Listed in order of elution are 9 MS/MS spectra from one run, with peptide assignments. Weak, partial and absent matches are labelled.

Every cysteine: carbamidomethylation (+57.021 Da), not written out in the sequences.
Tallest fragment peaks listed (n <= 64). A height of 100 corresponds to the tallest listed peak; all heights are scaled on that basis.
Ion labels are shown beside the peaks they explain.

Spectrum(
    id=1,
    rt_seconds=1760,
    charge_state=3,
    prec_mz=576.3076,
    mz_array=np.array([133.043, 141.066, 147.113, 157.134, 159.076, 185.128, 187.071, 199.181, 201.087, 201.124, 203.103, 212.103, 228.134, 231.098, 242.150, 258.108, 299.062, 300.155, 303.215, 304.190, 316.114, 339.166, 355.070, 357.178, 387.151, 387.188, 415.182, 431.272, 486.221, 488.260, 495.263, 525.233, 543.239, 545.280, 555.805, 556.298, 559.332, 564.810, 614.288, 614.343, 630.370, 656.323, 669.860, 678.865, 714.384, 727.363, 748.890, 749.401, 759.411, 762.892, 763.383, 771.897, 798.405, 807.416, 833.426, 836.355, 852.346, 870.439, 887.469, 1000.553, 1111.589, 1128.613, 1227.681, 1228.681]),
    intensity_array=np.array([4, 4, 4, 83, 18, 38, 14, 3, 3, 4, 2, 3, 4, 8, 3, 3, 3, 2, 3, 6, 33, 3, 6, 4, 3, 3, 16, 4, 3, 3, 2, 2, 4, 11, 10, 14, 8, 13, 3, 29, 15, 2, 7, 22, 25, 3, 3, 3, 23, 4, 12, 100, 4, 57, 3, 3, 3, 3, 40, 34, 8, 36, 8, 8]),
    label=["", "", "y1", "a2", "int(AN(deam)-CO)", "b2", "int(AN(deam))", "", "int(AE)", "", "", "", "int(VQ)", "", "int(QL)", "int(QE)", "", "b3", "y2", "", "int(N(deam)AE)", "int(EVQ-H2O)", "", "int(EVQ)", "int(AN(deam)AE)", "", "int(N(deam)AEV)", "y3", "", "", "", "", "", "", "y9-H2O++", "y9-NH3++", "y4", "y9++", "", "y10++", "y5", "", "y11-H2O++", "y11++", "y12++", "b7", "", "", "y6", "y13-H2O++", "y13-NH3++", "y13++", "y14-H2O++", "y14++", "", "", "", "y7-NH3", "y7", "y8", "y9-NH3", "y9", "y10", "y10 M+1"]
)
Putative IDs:
1) LAN(deam)AEVQLQEAQQRK | confident, 99%
Chemical formula: C72H123N23O26; Intensity explained: 89%; Cleavages seen: 14 of 14; Stretches of unproven order: none

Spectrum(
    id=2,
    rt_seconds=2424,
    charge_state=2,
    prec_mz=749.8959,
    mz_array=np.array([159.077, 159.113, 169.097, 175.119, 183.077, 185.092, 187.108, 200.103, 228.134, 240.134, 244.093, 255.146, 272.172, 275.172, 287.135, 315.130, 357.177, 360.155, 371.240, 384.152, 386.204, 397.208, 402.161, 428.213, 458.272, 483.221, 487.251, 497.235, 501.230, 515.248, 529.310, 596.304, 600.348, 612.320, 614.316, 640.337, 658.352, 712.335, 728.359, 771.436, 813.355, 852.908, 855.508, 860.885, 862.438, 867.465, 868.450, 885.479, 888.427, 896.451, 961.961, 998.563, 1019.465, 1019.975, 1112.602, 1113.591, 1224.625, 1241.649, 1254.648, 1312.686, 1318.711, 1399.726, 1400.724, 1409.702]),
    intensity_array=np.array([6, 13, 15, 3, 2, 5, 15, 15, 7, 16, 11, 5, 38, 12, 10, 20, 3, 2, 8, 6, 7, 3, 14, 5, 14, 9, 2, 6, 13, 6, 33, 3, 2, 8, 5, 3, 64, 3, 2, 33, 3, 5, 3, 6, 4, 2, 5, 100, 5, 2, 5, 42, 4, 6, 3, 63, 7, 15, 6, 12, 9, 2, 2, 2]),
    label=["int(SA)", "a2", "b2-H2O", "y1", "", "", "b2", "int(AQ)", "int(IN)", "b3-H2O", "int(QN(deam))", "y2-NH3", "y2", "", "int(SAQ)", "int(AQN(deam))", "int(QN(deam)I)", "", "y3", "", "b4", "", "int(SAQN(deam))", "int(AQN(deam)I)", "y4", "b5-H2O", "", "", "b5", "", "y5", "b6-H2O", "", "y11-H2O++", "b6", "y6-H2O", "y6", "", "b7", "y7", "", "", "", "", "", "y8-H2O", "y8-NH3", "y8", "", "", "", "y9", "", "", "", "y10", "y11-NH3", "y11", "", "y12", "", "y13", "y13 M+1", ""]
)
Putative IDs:
1) VSAQN(deam)INIEASVPR | confident, 99%
Chemical formula: C63H107N19O23; Intensity explained: 85%; Cleavages seen: 13 of 13; Stretches of unproven order: none

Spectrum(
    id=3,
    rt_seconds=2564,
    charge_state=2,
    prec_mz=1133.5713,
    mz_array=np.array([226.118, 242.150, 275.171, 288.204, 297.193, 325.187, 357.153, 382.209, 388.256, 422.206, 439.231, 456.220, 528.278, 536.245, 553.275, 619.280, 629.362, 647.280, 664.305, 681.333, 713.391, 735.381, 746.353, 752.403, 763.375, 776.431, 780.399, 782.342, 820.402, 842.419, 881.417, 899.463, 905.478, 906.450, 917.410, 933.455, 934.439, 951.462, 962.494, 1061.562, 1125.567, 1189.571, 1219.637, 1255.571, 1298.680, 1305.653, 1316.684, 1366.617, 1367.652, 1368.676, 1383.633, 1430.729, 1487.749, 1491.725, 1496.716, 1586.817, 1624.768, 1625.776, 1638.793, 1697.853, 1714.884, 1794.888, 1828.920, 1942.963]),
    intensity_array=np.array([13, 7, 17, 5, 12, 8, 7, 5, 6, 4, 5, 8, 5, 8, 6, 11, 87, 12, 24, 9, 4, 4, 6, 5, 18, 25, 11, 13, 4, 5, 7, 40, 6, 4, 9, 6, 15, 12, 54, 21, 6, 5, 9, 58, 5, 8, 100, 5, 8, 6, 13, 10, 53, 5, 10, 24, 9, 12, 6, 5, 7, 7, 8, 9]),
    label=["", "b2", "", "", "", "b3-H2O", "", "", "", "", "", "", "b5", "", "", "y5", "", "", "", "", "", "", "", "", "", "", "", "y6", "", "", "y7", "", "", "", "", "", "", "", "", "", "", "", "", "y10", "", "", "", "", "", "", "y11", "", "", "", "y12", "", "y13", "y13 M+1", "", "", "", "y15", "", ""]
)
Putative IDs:
1) LQTQGLQLQPNYVYSNNER with an M+1 precursor | confident, 99%
Chemical formula: C98H153N29O33; Intensity explained: 18%; Cleavages seen: 10 of 18; Stretches of unproven order: L1-Q2, T3-Q4, P10-Y12, S15-R19

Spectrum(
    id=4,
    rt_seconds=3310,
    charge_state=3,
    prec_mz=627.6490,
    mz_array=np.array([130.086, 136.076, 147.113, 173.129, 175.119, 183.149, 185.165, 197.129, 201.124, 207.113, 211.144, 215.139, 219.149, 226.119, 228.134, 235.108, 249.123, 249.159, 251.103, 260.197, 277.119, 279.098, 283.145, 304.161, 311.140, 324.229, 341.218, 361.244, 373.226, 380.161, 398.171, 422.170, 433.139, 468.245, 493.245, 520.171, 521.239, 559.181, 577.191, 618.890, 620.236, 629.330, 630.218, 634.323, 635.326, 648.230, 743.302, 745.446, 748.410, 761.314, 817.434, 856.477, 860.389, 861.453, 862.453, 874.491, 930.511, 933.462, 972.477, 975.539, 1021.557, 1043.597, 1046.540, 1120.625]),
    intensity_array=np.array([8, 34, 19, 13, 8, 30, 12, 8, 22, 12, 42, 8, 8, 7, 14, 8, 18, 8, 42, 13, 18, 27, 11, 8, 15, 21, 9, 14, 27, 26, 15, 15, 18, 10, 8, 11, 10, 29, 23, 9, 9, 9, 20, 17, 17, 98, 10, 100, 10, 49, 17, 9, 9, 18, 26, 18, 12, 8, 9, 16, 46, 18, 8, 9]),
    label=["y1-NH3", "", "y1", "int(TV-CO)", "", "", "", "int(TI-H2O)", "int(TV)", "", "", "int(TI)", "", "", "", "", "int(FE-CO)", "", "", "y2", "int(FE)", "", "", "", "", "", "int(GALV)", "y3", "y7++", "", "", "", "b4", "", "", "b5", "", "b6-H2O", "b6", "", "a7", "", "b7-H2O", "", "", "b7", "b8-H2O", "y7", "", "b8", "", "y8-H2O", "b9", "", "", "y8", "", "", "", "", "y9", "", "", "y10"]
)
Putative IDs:
1) (+26)-M(ox)GSDSGALVFEPSTVTIK | leaning, 80%

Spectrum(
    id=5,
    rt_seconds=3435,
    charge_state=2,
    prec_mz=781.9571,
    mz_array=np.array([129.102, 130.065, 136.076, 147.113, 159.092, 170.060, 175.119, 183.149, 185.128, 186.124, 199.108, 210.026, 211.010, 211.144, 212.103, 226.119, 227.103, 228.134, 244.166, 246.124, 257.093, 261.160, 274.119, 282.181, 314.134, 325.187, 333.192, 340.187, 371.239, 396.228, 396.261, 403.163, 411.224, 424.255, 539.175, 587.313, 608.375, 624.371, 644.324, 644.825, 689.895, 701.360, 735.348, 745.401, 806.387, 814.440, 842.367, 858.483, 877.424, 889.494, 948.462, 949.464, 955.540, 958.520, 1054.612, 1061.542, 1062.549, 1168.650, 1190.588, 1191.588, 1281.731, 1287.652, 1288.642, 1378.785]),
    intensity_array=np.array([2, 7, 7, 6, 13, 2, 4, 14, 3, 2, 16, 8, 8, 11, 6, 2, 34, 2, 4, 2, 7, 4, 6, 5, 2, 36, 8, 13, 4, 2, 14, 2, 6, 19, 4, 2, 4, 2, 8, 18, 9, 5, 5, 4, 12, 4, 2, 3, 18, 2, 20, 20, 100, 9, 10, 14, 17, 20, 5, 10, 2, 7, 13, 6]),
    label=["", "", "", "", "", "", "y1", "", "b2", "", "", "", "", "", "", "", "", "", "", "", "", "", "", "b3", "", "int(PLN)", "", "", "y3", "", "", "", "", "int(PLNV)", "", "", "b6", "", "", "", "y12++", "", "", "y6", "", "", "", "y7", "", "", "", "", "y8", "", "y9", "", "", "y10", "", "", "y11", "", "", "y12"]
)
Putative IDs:
1) LAPLNVPICLTPVR | confident, 99%
Chemical formula: C71H123N19O18S; Intensity explained: 36%; Cleavages seen: 9 of 13; Stretches of unproven order: L1-A2, C9-T11, P12-V13

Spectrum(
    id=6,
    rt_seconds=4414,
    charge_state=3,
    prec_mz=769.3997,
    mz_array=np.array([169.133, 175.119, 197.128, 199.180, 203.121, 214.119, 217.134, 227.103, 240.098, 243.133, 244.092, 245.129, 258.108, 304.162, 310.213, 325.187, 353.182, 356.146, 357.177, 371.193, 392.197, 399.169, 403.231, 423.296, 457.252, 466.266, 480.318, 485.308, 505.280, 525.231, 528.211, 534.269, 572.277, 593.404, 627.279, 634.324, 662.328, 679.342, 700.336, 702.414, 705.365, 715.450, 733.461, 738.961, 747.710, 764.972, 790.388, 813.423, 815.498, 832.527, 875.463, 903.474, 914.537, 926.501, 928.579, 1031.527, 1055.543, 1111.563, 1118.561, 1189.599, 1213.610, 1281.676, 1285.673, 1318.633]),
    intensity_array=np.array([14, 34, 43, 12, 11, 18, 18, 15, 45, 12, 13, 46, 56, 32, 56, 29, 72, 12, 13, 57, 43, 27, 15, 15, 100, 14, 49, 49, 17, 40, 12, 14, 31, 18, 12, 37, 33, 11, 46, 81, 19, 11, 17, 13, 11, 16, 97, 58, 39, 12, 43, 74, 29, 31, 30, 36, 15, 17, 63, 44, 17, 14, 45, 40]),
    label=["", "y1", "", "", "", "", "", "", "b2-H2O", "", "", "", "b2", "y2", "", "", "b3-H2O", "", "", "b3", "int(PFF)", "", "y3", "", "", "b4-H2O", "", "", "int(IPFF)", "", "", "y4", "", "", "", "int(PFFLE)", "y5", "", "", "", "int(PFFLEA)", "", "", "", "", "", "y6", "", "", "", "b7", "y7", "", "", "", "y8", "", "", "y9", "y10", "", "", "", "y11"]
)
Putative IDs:
1) EQIIPFFLEASQIQQMVER | confident, 99%
Chemical formula: C104H164N26O31S; Intensity explained: 43%; Cleavages seen: 14 of 18; Stretches of unproven order: E1-Q2, I4-F7

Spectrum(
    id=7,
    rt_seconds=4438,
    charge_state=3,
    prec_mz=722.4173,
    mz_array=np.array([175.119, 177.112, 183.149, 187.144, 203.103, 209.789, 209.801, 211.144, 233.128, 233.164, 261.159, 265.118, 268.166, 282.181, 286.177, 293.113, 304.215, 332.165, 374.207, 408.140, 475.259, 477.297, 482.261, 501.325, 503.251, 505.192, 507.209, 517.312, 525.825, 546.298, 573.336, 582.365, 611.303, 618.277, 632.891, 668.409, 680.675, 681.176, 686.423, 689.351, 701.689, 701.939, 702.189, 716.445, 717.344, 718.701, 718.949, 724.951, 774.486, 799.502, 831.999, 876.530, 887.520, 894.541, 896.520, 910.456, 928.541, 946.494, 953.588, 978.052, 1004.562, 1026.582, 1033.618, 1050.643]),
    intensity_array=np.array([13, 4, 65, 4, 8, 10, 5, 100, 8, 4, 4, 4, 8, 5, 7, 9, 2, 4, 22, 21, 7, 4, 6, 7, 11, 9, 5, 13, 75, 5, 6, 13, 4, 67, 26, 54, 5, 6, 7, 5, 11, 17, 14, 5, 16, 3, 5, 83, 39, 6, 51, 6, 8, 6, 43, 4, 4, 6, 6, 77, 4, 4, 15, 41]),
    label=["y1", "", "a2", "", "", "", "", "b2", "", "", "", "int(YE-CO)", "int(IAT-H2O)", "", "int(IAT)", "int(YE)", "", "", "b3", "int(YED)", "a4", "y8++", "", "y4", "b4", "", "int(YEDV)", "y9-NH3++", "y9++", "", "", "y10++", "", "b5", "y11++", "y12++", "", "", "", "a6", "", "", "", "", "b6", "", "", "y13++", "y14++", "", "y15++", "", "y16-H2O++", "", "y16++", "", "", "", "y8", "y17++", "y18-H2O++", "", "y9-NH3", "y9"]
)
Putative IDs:
1) (+26)-LAYEDVIATIPPLIEGLRR | fairly confident, 90%
Intensity explained: 82%; Cleavages seen: 12 of 18; Stretches of unproven order: L1-A2, P12-E15, G16-R18

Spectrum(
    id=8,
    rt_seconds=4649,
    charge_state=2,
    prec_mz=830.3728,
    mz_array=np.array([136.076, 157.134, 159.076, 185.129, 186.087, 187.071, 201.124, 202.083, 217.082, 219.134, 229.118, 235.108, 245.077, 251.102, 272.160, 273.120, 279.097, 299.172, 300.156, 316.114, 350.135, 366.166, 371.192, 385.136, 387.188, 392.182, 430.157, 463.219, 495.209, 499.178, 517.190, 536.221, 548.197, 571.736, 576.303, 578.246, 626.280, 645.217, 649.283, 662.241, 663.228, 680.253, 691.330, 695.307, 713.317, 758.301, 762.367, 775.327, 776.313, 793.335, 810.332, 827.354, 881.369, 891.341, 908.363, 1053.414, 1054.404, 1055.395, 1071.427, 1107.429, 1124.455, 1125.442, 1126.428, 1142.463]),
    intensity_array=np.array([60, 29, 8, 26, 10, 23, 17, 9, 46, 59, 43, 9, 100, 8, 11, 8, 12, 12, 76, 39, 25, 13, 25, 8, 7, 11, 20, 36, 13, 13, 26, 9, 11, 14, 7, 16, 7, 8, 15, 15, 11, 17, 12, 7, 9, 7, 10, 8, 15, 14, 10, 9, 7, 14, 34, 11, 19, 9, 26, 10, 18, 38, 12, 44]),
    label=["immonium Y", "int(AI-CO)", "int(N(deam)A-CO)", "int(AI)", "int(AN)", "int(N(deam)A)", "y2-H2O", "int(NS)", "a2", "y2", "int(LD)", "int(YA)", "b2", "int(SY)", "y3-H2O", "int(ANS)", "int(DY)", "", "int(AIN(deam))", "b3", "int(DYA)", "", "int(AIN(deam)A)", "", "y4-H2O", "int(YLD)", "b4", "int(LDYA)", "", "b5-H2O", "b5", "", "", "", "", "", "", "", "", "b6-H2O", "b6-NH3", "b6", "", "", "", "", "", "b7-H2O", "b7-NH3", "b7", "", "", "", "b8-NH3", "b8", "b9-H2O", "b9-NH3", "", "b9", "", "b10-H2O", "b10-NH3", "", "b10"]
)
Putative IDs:
1) DEANSYLDYAIN(deam)ALS | confident, 98%
Chemical formula: C72H106N16O29; Intensity explained: 82%; Cleavages seen: 10 of 14; Stretches of unproven order: D1-E2, I11-A13, L14-S15

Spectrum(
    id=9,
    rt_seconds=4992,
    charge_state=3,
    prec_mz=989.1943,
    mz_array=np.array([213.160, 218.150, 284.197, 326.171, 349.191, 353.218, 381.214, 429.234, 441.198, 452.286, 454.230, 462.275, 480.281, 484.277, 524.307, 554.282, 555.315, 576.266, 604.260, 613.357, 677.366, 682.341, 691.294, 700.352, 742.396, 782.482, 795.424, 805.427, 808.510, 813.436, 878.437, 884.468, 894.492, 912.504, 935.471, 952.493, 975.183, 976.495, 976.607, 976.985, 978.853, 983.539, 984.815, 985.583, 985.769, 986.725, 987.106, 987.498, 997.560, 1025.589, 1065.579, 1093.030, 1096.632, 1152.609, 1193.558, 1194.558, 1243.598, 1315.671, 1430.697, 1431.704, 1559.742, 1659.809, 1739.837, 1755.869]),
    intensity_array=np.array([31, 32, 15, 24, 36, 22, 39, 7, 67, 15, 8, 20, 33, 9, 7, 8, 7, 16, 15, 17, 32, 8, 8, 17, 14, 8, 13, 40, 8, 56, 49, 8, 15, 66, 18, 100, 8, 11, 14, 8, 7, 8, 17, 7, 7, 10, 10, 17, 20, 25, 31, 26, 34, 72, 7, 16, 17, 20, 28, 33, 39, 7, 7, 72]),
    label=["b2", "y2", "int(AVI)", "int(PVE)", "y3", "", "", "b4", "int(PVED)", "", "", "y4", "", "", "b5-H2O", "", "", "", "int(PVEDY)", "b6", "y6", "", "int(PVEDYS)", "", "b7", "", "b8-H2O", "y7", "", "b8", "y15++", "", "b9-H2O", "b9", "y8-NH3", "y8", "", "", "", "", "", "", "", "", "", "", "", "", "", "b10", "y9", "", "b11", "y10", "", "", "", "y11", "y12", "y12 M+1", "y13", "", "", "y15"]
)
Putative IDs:
1) LVESLAEAVIALPVEDYSLFQNTLMAK with an M+1 precursor | confident, 99%
Chemical formula: C135H218N30O42S; Intensity explained: 71%; Cleavages seen: 20 of 26; Stretches of unproven order: L1-V2, E3-S4, L5-A6, P13-V14, N22-T23, A26-K27

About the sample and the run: The sample analysed here came from Synechocystis sp. PCC 6803 substr. GT-I. Bead-beating lysis in 8 M urea/TEAB, DTT/CAA reduction-alkylation, Lys-C then trypsin digestion, C18 Sep-Pak cleanup; nanoLC on 50 cm C18 column, 90 min gradient, Q Exactive HF data-dependent Top 8 acquisition. Sample details: strain: PCC 6803 substrain GT-I; material: cells; medium: BG-11; setting: turbidostat photobioreactor, artificial day-night light regime, 7% CO2. enzyme=trypsin. Fragmentation: HCD; instrument: Q Exactive HF.